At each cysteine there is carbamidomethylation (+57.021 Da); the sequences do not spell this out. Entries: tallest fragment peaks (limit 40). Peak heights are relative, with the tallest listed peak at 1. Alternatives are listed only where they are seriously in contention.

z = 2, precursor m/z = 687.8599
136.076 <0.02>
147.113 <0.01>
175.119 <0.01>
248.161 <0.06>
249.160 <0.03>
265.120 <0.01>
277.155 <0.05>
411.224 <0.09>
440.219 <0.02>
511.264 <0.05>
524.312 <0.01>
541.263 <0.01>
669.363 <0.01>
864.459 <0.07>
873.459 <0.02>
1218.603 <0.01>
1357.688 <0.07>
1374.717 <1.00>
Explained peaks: y1 = 175.119, y8 = 864.459, y12 = 1218.603, b5 = 511.264, b9 = 873.459, precursor = 1374.717
Possible identities:
  RGPAEPPPAPTER (very likely)
Formula: C59H95N19O19
Calculated mass: 1373.7052 Da
Precursor error: +0.1 ppm
Matched intensity: 74%

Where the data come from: The study's record names Spodoptera frugiperda and Trichoplusia ni. Recorded for this sample: strain: High Five; material: cells; extract: tryptic peptides, high pH reversed-phase prefractionated; method: MaxQuant Andromeda peak list, HCD FTMS. The proteins had been digested by trypsin. Note that fragments of known charge are reported as if singly charged.